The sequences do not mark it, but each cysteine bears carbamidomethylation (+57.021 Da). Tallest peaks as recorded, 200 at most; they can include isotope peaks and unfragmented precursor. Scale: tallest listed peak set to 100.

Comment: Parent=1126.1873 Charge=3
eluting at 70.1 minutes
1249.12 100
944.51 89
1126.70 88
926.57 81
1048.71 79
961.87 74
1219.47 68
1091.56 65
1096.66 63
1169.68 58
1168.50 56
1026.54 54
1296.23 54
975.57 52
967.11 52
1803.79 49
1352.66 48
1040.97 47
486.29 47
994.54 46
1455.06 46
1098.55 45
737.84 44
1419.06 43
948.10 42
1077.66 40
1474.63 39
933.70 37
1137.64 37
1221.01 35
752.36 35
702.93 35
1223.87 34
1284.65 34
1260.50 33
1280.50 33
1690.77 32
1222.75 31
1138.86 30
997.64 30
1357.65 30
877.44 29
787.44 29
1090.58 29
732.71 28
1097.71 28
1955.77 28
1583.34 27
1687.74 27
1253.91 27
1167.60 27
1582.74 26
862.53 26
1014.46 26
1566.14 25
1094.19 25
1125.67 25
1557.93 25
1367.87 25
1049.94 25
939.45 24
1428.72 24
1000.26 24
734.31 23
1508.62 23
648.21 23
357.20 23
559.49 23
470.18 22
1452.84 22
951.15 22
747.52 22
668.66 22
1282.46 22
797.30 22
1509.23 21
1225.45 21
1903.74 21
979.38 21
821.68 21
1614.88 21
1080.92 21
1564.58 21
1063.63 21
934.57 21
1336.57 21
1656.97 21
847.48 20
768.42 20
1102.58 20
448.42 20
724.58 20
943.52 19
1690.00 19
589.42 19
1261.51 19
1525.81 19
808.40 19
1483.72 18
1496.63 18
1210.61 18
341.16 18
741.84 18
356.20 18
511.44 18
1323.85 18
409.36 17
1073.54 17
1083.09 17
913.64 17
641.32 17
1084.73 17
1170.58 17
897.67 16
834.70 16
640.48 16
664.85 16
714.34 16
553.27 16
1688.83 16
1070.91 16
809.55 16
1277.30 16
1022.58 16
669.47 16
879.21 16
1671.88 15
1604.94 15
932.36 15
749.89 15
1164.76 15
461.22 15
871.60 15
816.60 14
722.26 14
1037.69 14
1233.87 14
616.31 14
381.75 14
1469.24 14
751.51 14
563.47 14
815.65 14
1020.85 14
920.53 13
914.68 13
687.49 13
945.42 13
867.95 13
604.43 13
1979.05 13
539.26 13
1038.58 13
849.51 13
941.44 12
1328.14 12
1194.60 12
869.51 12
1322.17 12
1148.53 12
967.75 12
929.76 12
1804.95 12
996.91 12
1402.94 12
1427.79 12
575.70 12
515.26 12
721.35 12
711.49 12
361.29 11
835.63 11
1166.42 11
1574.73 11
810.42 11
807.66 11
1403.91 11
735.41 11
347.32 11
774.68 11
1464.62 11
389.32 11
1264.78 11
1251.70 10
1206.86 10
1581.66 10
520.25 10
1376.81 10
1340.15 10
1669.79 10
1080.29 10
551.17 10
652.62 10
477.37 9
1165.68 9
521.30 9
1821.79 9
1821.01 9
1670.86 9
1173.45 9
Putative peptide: GRFPLYNLGFGHN[Deamidated]VDFNFLEVMSMENN[Deamidated]GR
How sure: 50%
Lower-ranked matches: GRFPLYNLGFGHN[Deamidated]VDFNFLEVMSMEN[Deamidated]NGR (prob. 15%); GRFPLYN[Deamidated]LGFGHNVDFNFLEVMSMENN[Deamidated]GR (prob. 10%)
The peaks do not settle the modification site.
Measured neutral mass: 3375.540 Da
Peaks accounted for for the first candidate: 347.32 y3, 361.29 b3 or y6++, 461.22 y4, 721.35 y6, 734.31 b6, 735.41 b6 13C, 737.84 b13++ or b19+++, 808.40 y7, 939.45 y8, 975.57 b17++, 1096.66 b19-H2O++, 1167.60 y10, 1219.47 b21++, 1222.75 b11, 1280.50 y11, 1322.17 y23++, 1427.79 y12, 1474.63 b13, 1508.62 y26++, 1803.79 y15, 1804.95 y15 13C

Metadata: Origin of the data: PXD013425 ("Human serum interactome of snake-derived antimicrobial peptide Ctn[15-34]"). The sample was obtained from Homo sapiens. Cleavage enzyme: trypsin. Spectra were acquired by CID fragmentation; the instrument was LTQ Orbitrap Velos. Fragment m/z values are accurate only to about 0.5.